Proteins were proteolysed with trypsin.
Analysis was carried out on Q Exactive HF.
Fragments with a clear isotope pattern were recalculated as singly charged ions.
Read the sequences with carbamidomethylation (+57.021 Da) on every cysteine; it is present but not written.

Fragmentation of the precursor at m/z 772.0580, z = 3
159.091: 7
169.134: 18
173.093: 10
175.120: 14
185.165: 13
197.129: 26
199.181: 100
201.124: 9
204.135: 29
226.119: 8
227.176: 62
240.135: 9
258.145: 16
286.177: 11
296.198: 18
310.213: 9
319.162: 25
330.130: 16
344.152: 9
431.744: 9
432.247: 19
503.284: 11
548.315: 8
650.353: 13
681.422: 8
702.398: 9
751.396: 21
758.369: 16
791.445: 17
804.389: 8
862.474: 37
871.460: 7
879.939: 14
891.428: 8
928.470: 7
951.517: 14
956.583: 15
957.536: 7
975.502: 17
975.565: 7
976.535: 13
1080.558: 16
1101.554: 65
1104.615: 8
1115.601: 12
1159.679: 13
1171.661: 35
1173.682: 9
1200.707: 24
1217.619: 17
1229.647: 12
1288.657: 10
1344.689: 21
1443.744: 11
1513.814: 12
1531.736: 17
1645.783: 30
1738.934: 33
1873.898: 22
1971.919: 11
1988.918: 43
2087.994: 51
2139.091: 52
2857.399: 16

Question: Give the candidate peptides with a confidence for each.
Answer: LLVDDLNGGEAHETVTFALDGK
How sure: almost certain

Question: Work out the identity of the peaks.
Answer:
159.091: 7 unknown
169.134: 18 unknown
173.093: 10 unknown
175.120: 14 unknown
185.165: 13 unknown
197.129: 26 unknown
199.181: 100 a2
201.124: 9 TV internal
204.135: 29 y2
226.119: 8 unknown
227.176: 62 b2
240.135: 9 unknown
258.145: 16 unknown
286.177: 11 unknown
296.198: 18 unknown
310.213: 9 unknown
319.162: 25 y3
330.130: 16 VDD internal
344.152: 9 unknown
431.744: 9 unknown
432.247: 19 y4
503.284: 11 y5
548.315: 8 unknown
650.353: 13 y6
681.422: 8 unknown
702.398: 9 unknown
751.396: 21 y7
758.369: 16 unknown
791.445: 17 unknown
804.389: 8 unknown
862.474: 37 unknown
871.460: 7 unknown
879.939: 14 y17^2+
891.428: 8 unknown
928.470: 7 unknown
951.517: 14 y9
956.583: 15 unknown
957.536: 7 unknown
975.502: 17 unknown
975.565: 7 unknown
976.535: 13 unknown
1080.558: 16 y10
1101.554: 65 unknown
1104.615: 8 unknown
1115.601: 12 unknown
1159.679: 13 unknown
1171.661: 35 unknown
1173.682: 9 unknown
1200.707: 24 unknown
1217.619: 17 y11
1229.647: 12 unknown
1288.657: 10 y12
1344.689: 21 unknown
1443.744: 11 unknown
1513.814: 12 unknown
1531.736: 17 y15
1645.783: 30 y16
1738.934: 33 unknown
1873.898: 22 y18
1971.919: 11 unknown
1988.918: 43 y19
2087.994: 51 y20
2139.091: 52 unknown
2857.399: 16 unknown